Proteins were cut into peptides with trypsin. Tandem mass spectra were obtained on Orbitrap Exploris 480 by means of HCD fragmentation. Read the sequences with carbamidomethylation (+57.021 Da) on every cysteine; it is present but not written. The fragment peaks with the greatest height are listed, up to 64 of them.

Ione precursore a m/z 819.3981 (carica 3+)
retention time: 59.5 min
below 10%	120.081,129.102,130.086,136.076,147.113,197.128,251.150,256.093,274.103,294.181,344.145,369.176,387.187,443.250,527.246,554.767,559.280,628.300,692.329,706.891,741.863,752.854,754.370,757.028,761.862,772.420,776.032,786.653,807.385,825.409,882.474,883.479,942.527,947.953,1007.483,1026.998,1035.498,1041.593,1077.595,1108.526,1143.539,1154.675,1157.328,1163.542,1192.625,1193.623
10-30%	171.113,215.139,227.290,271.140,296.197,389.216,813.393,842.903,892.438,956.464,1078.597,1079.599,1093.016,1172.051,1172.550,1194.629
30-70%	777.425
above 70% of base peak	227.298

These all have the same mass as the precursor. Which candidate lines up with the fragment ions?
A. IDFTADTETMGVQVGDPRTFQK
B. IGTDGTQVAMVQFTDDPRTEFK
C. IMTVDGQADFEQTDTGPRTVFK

(B)
For the b and y ions, the match counts are 2 for A, 19 for B and 4 for C.

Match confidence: 0.99
What each peak is:
  147.113 y1
  294.181 y2
  777.425 y6
  389.216 y6++
  1007.483 y8
  1108.526 y9
  554.767 y9++
  628.300 y10++
  692.329 y11++
  741.863 y12++
  807.385 y13++
  842.903 y14++
  956.464 y16++
  1035.498 y18++
  1093.016 y19++
  1143.539 y20++
  1172.051 y21++
  171.113 b2
  387.187 b4
  129.102 y1-H2O
  130.086 y1-NH3
  947.953 y16-NH3++
  1163.542 y21-NH3++
  369.176 b4-H2O
  527.246 b6-H2O
  754.370 b8-H2O
  825.409 b9-H2O
  813.393 prec-H2O+++
  256.093 GTD-H2O internal
  274.103 GTD internal
  120.081 Imm-F
  1172.550 y21++ 13C